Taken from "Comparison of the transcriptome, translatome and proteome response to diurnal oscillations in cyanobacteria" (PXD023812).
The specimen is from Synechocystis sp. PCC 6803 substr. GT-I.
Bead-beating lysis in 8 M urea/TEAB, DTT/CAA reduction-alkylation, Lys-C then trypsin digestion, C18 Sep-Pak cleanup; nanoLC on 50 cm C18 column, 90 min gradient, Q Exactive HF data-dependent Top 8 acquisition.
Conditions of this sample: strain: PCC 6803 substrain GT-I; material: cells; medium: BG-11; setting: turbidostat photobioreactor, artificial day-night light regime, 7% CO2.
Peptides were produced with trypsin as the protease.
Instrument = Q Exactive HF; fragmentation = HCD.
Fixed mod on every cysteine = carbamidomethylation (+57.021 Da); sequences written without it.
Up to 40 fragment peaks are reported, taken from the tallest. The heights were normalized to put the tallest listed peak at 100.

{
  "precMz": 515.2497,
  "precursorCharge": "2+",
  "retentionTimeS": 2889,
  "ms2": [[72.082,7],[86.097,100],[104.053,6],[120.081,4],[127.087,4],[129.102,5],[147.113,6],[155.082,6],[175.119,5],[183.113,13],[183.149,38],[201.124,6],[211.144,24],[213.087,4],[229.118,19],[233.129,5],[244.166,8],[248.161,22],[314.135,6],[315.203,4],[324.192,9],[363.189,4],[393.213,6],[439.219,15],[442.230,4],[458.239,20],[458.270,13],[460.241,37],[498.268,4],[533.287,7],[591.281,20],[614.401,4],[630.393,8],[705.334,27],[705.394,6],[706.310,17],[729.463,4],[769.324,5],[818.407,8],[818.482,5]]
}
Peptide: [Gln->pyro-Glu]-QVLDMPDTK, firm, 99%
Molecular formula: C44H72N10O16S
Calculated mass: 1028.4848 Da
Precursor error: -0.0 ppm
Intensity explained: 58%
Cleavages seen: 6 of 8
Measured neutral mass: 1028.485 Da
Fragment annotation: 86.10 = imm L/I, 460.24 = y_4, 248.16 = y_2, 591.28 = y_5, 229.12 = int. LD, 706.31 = y_6, 439.22 = b_4, 183.11 = a_2, 324.19 = b_3, 72.08 = imm V, 314.14 = int. PDT, 147.11 = y_1, 104.05 = imm M, 201.12 = int. LD-CO, 129.10 = y_1-H2O, 213.09 = int. PD, 442.23 = y_4-H2O, 363.19 = y_3